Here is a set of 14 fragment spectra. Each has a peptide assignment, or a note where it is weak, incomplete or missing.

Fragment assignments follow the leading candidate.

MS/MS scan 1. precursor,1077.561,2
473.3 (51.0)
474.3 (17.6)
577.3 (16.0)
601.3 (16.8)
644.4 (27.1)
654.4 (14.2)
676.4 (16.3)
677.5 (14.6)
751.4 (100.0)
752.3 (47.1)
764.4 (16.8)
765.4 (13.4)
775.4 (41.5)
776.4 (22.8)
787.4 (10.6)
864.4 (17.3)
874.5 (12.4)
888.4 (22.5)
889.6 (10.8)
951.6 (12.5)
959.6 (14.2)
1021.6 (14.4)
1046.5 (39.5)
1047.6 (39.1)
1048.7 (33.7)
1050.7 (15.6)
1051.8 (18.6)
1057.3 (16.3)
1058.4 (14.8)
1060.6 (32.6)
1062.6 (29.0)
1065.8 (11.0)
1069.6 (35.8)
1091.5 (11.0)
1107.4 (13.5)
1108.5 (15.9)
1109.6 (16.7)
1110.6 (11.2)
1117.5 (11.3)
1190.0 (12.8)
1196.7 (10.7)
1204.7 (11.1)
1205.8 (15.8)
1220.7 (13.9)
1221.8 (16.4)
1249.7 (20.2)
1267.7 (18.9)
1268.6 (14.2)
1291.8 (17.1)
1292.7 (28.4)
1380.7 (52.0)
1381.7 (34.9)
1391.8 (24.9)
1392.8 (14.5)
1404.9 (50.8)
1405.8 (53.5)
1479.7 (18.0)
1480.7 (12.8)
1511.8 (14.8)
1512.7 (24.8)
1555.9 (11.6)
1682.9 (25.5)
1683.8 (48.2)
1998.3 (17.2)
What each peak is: 577.3 (b(3)), 601.3 (y(6)), 676.4 (b(4)), 764.4 (y(7)), 775.4 (b(5)), 776.4 (b(5) iso1), 1047.6 (y(10)), 1107.4 (b(8)), 1220.7 (b(9)), 1291.8 (b(10))
Candidate peptides:
- (tmt)-YALVVC(cam)GDIAVYPSGNAR (confidence 85%)
- something else (confidence 15%)

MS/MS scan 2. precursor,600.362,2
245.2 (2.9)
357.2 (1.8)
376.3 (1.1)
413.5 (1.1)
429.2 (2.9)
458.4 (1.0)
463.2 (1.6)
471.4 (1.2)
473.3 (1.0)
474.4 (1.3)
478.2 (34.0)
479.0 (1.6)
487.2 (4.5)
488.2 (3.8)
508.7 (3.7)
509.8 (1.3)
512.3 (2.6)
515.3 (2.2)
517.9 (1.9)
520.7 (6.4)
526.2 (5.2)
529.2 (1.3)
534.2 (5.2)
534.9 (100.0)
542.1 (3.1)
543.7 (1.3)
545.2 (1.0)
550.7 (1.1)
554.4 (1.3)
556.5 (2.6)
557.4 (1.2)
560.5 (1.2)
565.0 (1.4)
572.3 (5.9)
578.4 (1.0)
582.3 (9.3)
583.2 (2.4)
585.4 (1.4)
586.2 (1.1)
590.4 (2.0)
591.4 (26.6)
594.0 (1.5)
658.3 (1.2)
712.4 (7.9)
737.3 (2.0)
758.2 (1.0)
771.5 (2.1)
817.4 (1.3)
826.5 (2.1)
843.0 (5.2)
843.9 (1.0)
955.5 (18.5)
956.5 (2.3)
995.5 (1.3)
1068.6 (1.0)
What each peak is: 245.2 (y(2)), 429.2 (b(2)), 582.3 (b(4)-NH3), 583.2 (b(4)-NH3 iso1), 591.4 (prec-H2O 2+), 712.4 (b(5)), 771.5 (y(7)), 826.5 (b(6)), 955.5 (b(7)), 956.5 (b(7) iso1)
Candidate peptides:
- (tmt)-AQLGLNELL (confidence 99%)

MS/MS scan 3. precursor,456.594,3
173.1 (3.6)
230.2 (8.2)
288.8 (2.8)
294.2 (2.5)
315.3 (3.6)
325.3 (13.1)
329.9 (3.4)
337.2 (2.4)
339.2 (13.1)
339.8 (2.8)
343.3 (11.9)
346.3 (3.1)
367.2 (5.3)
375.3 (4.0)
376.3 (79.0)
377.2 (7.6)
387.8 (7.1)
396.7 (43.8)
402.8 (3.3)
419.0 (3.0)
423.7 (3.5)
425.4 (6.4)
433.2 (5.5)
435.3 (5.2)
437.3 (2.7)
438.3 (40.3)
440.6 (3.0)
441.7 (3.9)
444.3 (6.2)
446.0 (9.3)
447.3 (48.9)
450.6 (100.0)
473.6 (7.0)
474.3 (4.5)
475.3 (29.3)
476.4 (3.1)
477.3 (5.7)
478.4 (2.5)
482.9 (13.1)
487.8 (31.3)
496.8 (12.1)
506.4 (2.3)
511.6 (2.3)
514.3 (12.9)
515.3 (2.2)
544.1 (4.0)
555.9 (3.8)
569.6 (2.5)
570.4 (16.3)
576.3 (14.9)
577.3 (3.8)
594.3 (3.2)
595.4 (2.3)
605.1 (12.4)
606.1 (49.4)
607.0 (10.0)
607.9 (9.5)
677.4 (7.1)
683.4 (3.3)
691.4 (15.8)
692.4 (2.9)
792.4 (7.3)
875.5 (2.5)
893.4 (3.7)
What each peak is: 339.2 (a(1) or b(3) 2+), 346.3 (y(4) 2+), 367.2 (b(1)), 376.3 (y(1)), 377.2 (y(1) iso1), 396.7 (b(4) 2+), 438.3 (b(5)-H2O 2+), 447.3 (b(5) 2+), 450.6 (prec-H2O 3+), 475.3 (y(2)), 476.4 (y(2) iso1), 487.8 (b(6)-H2O 2+), 496.8 (b(6) 2+), 514.3 (b(2)), 515.3 (b(2) iso1), 576.3 (y(3)), 577.3 (y(3) iso1), 677.4 (b(3)), 691.4 (y(4)), 692.4 (y(4) iso1), 792.4 (b(4)), 893.4 (b(5))
Candidate peptides:
- (tmt)-HFYDTVK(tmt) (confidence 99%)

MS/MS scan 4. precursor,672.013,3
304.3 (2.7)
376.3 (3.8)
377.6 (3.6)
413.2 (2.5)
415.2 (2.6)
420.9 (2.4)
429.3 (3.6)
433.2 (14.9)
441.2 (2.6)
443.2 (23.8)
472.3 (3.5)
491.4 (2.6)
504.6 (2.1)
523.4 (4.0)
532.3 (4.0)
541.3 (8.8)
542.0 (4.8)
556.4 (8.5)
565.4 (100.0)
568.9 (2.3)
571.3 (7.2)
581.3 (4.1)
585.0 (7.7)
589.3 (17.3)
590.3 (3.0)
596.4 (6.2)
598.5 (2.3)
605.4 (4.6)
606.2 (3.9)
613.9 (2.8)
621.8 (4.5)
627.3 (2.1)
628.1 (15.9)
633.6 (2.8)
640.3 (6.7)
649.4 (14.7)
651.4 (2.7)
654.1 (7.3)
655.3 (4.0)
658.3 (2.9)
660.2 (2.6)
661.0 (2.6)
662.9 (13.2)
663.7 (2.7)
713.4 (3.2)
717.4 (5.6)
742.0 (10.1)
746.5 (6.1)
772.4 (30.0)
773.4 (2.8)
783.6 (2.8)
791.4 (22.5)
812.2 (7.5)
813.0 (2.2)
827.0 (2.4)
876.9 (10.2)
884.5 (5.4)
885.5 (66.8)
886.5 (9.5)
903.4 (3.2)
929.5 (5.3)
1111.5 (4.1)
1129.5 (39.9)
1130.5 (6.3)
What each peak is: 304.3 (y(2)), 415.2 (y(3)-H2O), 433.2 (y(3)), 443.2 (y(8)-H2O 2+ or b(6) 2+), 472.3 (b(2)), 532.3 (y(4)), 556.4 (b(8) 2+ or y(10)-H2O 2+), 565.4 (y(10) 2+), 571.3 (b(3)), 589.3 (y(5)), 590.3 (y(5) iso1), 621.8 (y(11) 2+), 649.4 (b(10) 2+), 717.4 (y(6)), 742.0 (b(12) 2+), 772.4 (b(5)), 773.4 (b(5) iso1), 791.4 (b(13) 2+), 885.5 (b(6)), 886.5 (b(6) iso1), 903.4 (y(8)), 1129.5 (y(10)), 1130.5 (y(10) iso1)
Candidate peptides:
- (tmt)-EIVSNIPEDAQGVEER (confidence 99%)

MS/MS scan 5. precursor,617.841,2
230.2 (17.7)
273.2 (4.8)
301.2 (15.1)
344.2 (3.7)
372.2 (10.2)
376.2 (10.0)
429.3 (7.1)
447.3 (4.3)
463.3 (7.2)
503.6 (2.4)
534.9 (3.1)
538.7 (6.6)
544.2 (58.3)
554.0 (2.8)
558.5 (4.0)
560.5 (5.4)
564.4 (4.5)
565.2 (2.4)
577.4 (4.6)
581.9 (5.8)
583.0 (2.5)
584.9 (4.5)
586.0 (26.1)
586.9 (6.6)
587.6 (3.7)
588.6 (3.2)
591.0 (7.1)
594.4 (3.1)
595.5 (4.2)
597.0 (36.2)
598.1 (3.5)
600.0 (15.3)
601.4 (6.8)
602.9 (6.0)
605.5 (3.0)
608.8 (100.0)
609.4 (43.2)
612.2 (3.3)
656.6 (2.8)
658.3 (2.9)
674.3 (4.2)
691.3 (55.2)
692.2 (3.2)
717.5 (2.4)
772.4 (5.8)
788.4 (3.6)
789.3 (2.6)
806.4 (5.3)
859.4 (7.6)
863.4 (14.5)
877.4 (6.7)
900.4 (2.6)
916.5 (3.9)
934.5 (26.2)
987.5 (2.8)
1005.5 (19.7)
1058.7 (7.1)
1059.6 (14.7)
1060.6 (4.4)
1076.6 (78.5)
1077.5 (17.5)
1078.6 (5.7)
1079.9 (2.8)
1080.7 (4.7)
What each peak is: 273.2 (a(1)), 301.2 (b(1)), 344.2 (a(2)), 372.2 (b(2)), 376.2 (y(1)), 429.3 (b(3)), 463.3 (y(2)), 544.2 (b(4)), 577.4 (y(3)), 608.8 (prec-H2O 2+), 658.3 (b(5)), 691.3 (y(4)), 692.2 (y(4) iso1), 772.4 (b(6)), 788.4 (y(5)-H2O), 806.4 (y(5)), 859.4 (b(7)), 863.4 (y(6)), 916.5 (y(7)-H2O), 934.5 (y(7))
Candidate peptides:
- (tmt)-AAGDNNSK(tmt) (confidence 99%)

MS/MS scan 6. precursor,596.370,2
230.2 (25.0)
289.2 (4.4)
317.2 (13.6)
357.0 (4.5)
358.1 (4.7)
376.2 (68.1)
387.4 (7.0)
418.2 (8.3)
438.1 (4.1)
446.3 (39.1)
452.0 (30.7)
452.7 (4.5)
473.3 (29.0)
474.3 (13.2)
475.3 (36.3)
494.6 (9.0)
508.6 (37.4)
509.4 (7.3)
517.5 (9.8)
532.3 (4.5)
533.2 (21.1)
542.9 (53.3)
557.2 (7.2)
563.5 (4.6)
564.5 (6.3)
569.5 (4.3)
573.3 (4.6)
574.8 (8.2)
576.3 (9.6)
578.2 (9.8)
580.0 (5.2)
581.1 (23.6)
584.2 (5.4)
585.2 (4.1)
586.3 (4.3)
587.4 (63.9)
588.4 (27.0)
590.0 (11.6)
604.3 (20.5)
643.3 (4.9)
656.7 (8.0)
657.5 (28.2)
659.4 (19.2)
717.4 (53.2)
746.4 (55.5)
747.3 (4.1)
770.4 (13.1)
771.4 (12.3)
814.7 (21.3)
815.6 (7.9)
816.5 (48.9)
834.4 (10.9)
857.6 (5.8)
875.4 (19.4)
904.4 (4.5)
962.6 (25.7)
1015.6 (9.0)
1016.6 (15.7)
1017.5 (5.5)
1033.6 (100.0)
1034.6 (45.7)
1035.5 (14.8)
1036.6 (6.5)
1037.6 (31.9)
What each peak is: 289.2 (a(1)), 317.2 (b(1)), 376.2 (y(1)), 418.2 (a(2)), 446.3 (b(2)), 475.3 (y(2)), 533.2 (b(3)), 576.3 (a(4)), 586.3 (b(4)-H2O), 587.4 (prec-H2O 2+), 588.4 (y(3)), 604.3 (b(4)), 659.4 (y(4)), 717.4 (b(5)), 746.4 (y(5)), 747.3 (y(5) iso1), 816.5 (b(6)), 857.6 (y(6)-H2O), 875.4 (y(6))
Candidate peptides:
- (tmt)-SESALVK(tmt) (confidence 99%)

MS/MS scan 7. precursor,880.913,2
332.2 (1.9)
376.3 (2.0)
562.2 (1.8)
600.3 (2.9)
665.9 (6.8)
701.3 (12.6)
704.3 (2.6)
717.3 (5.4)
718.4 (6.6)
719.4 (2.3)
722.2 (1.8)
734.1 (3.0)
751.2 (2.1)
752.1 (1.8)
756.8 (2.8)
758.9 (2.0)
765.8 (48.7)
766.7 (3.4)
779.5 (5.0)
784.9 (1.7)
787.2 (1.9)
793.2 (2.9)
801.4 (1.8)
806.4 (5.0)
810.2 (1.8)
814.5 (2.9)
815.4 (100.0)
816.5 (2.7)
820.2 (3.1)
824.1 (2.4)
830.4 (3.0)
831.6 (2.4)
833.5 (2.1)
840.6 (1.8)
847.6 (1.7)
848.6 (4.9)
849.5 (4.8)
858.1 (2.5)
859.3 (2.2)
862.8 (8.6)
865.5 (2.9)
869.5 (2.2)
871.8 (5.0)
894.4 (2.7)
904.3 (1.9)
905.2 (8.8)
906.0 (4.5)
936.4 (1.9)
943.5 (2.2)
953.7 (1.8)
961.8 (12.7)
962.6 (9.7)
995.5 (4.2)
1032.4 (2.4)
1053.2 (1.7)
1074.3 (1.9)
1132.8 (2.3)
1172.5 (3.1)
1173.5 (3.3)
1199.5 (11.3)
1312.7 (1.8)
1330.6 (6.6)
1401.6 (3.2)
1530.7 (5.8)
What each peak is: 779.5 (b(5)), 894.4 (b(6)), 995.5 (b(7)), 1199.5 (b(9)), 1330.6 (b(10)), 1401.6 (b(11)), 1530.7 (b(12))
Candidate peptides:
- (tmt)-ESFGEDTGFMAEVL (confidence 90%)

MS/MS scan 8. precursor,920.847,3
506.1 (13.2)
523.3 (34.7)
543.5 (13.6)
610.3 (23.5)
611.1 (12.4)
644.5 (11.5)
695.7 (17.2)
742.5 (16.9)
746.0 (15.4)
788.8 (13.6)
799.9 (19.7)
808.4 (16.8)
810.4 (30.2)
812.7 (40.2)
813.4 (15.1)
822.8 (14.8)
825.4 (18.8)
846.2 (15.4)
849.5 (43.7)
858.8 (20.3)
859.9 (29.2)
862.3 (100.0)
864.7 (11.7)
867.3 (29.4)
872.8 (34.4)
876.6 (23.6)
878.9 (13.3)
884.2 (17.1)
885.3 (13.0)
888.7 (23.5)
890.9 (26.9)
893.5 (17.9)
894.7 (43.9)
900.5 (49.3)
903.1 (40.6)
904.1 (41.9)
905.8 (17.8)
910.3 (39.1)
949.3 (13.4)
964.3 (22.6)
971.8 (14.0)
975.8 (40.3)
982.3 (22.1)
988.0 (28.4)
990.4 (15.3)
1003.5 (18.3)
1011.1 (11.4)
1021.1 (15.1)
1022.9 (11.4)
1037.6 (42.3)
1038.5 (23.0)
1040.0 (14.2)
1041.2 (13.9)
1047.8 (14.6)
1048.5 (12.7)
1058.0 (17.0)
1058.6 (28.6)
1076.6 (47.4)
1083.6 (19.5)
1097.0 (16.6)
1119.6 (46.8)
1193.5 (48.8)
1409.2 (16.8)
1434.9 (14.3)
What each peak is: 523.3 (y(2)), 610.3 (y(3)), 611.1 (y(3) iso1), 810.4 (y(5)), 812.7 (b(14) 2+), 862.3 (b(15) 2+), 890.9 (b(16) 2+), 975.8 (b(18) 2+), 990.4 (y(18) 2+), 1037.6 (y(8)), 1038.5 (y(8) iso1), 1040.0 (b(19) 2+), 1083.6 (b(8)), 1119.6 (b(21) 2+ or y(9)-NH3)
Candidate peptides:
- (tmt)-RLAPITSDPTEAAAVGAVEASFK(tmt) as its M+1 isotope (confidence 45%)
- something else (confidence 55%)

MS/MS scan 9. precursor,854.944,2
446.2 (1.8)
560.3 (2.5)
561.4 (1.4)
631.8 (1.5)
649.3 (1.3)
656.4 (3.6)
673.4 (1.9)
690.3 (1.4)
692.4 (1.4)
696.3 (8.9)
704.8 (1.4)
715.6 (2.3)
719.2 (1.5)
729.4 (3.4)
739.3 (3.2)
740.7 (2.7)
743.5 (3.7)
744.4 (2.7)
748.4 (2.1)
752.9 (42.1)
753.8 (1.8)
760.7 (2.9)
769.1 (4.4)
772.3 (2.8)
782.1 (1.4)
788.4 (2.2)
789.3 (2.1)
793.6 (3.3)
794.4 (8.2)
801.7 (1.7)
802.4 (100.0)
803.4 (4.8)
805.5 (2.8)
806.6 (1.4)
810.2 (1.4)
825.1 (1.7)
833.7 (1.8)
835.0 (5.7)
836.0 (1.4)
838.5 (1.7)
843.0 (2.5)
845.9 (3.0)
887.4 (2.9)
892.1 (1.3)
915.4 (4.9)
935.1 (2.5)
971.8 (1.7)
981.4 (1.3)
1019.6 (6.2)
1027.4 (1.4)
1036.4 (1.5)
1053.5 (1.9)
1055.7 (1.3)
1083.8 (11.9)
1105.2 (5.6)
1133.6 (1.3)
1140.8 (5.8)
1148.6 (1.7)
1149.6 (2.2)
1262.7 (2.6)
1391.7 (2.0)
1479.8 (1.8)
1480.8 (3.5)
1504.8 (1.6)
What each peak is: 656.4 (b(4)), 715.6 (a(5)), 743.5 (b(5)), 845.9 (prec-H2O 2+), 1019.6 (b(7)), 1149.6 (y(10)-NH3), 1262.7 (b(9))
Candidate peptides:
- (tmt)-ESPLSLYNEELVS (confidence 90%)

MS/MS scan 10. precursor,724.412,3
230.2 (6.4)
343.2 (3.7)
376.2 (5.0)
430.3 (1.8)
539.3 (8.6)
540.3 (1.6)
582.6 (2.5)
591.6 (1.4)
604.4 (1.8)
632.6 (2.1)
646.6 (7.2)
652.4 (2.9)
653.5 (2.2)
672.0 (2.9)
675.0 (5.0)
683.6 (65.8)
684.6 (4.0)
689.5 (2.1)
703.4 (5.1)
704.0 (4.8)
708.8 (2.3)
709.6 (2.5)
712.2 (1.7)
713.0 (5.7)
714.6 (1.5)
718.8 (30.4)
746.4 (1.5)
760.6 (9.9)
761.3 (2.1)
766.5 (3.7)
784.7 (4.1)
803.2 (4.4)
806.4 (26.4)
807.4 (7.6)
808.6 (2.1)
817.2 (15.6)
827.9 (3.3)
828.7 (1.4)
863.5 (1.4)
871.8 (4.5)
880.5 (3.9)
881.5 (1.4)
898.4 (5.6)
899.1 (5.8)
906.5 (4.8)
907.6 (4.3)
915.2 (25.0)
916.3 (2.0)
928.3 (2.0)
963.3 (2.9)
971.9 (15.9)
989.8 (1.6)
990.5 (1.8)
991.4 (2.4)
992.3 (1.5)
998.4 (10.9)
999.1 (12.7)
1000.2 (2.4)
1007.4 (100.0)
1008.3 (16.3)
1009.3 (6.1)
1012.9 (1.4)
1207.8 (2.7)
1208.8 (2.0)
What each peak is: 343.2 (b(1)), 376.2 (y(1)), 430.3 (b(2)), 539.3 (y(2)), 540.3 (y(2) iso1), 582.6 (b(7) 2+), 646.6 (b(8) 2+), 652.4 (y(3)), 683.6 (y(7) 2+), 703.4 (b(9) 2+), 718.8 (prec-H2O 3+), 760.6 (b(10) 2+), 766.5 (y(4)), 784.7 (y(9) 2+), 806.4 (b(6)), 807.4 (b(6) iso1), 817.2 (b(11) 2+), 827.9 (y(10) 2+), 880.5 (y(5)), 881.5 (y(5) iso1), 898.4 (b(12) 2+), 915.2 (y(12) 2+)
Candidate peptides:
- (tmt)-LSSSSDK(tmt)QNNLYK(tmt) (confidence 99%)

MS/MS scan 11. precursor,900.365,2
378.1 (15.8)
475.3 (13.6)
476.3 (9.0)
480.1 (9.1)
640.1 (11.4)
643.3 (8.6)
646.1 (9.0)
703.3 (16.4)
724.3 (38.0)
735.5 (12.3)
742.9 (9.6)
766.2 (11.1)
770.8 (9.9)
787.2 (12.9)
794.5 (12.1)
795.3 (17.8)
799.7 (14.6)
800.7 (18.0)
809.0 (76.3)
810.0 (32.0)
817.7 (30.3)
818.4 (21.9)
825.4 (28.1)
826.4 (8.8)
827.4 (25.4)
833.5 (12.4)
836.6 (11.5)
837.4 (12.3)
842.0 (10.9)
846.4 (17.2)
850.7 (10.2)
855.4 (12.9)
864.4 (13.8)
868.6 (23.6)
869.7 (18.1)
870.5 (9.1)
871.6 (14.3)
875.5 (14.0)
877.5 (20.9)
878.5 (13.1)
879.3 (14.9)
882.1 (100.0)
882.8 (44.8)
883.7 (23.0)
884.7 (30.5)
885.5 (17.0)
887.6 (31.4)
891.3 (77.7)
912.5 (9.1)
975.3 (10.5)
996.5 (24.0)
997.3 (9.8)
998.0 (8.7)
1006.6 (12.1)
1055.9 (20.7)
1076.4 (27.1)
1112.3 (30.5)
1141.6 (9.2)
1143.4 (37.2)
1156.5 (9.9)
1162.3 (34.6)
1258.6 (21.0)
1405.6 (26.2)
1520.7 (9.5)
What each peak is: 480.1 (b(2)), 724.3 (b(4)), 787.2 (y(6)-NH3), 825.4 (b(5)), 826.4 (b(5) iso1), 864.4 (b(6)-H2O), 891.3 (prec-H2O 2+), 975.3 (y(8)), 996.5 (b(7)), 1076.4 (y(9)), 1143.4 (b(8)), 1258.6 (b(9)), 1405.6 (b(10)), 1520.7 (b(11))
Candidate peptides:
- (tmt)-YSDETGNM(ox)DFDNF (confidence 99%)

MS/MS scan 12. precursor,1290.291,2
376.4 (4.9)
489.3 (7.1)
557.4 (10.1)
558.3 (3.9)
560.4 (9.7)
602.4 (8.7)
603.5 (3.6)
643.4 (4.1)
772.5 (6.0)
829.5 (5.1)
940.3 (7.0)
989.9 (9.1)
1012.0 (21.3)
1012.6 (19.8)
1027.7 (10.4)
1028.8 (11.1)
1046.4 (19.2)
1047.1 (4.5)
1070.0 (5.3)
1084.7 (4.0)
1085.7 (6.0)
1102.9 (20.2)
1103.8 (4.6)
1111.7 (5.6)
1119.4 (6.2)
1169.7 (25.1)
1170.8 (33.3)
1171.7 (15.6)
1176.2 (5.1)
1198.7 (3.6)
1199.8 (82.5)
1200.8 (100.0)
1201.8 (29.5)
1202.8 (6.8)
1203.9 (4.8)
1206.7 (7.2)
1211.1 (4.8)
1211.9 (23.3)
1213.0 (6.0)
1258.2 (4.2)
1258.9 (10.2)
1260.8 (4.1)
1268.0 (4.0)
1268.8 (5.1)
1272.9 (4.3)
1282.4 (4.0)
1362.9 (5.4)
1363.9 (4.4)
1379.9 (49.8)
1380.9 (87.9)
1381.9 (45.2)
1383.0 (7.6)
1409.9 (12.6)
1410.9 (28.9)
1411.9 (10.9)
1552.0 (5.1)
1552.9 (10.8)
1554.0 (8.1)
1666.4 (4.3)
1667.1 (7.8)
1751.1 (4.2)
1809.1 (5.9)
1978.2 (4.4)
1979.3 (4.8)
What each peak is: 376.4 (y(1)), 489.3 (y(2)), 557.4 (b(3)), 558.3 (b(3) iso1), 602.4 (y(3)), 603.5 (y(3) iso1), 829.5 (y(5)), 1012.0 (y(14) 2+), 1027.7 (b(5)), 1084.7 (b(6)), 1169.7 (y(8)), 1199.8 (b(7)), 1268.8 (a(8)), 1362.9 (y(10)-NH3), 1363.9 (y(10)-NH3 iso1), 1379.9 (y(10)), 1409.9 (b(9)), 1552.0 (y(12))
Candidate peptides:
- (tmt)-LVDIK(tmt)GDPIPNEQVLIK(tmt) as its M+1 isotope (confidence 95%)
- (tmt)-LVDIK(tmt)GDPIPN(deam)EQVLIK(tmt) (confidence 5%)
The extra dalton could be deamidation or an isotope peak.

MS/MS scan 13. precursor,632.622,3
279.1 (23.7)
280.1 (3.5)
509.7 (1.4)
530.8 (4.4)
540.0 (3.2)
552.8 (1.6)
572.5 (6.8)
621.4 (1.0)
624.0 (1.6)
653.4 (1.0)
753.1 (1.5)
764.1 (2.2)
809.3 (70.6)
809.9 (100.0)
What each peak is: 279.1 (y(2)), 809.3 (b(12) 2+)
Candidate peptides:
- (tmt)-QGAEGWDYAHC(cam)LPY (confidence 60%)
- something else (confidence 40%)

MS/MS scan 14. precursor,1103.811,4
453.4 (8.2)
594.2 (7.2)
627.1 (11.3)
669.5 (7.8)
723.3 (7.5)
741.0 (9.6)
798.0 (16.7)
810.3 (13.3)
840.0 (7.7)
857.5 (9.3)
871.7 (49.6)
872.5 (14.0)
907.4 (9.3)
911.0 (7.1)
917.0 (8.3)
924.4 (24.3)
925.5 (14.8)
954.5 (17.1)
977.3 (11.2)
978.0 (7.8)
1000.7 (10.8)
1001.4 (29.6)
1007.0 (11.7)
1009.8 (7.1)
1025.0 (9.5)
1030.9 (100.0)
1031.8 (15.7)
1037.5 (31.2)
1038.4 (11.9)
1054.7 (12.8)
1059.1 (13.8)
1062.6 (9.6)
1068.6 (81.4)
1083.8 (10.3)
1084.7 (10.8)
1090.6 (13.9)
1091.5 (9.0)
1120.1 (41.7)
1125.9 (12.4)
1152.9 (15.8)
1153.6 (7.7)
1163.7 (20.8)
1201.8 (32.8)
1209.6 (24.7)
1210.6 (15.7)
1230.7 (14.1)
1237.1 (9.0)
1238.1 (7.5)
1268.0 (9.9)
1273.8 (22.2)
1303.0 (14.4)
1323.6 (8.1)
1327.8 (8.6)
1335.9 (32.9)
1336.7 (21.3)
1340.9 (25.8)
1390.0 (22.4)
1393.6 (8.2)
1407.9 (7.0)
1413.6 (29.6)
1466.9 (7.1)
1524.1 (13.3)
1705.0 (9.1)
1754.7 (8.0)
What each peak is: 453.4 (b(7) 2+), 594.2 (y(5)), 627.1 (b(10) 2+), 669.5 (b(5)), 723.3 (y(6)), 741.0 (b(12) 2+), 798.0 (b(13) 2+), 810.3 (y(7)), 871.7 (b(14) 2+), 907.4 (y(8)-NH3), 917.0 (b(23) 3+), 924.4 (y(8)), 925.5 (y(8) iso1), 1030.9 (b(27) 3+), 1037.5 (y(9)), 1038.4 (y(9) iso1), 1054.7 (y(20) 2+), 1068.6 (b(28) 3+), 1084.7 (b(18) 2+), 1120.1 (b(30)-H2O 3+), 1152.9 (b(19) 2+), 1163.7 (b(31) 3+), 1201.8 (b(20) 2+), 1209.6 (y(11)), 1210.6 (y(11) iso1), 1230.7 (b(33) 3+), 1237.1 (y(23) 2+), 1273.8 (b(34) 3+), 1303.0 (b(35) 3+), 1335.9 (y(25) 2+), 1340.9 (b(36) 3+), 1390.0 (b(37) 3+), 1393.6 (y(13)), 1413.6 (b(38) 3+), 1466.9 (y(27) 2+), 1524.1 (y(28) 2+), 1705.0 (y(31) 2+), 1754.7 (y(32) 2+)
Candidate peptides:
- (tmt)-AALPSHVVTM(ox)LDNFPTN(deam)LHPMSQLSAAITALNSESNFAR (confidence 45%)
- (tmt)-AALPSHVVTM(ox)LDNFPTNLHPMSQLSAAITALNSESNFAR as its M+1 isotope (confidence 35%)
- (tmt)-AALPSHVVTM(ox)LDNFPTNLHPMSQLSAAITALN(deam)SESNFAR (confidence 5%)
- (tmt)-AALPSHVVTM(ox)LDN(deam)FPTNLHPMSQLSAAITALNSESNFAR (confidence 5%)

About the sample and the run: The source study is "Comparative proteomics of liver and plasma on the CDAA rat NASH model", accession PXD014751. Species of origin: Rattus norvegicus. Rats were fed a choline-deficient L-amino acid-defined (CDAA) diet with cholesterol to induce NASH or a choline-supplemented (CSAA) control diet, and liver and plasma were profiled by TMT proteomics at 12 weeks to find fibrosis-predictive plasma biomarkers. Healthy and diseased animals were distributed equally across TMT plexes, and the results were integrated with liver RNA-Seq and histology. Sample conditions: strain: Han Wistar (RjHan:WI); time: 12 weeks on diet; diet: CDAA and CSAA animals mixed in one TMT plex. The proteins had been digested by trypsin. Spectra were acquired by CID fragmentation; the instrument was Orbitrap Fusion Lumos. Fragments were measured at unit resolution, so match them within 0.5 m/z.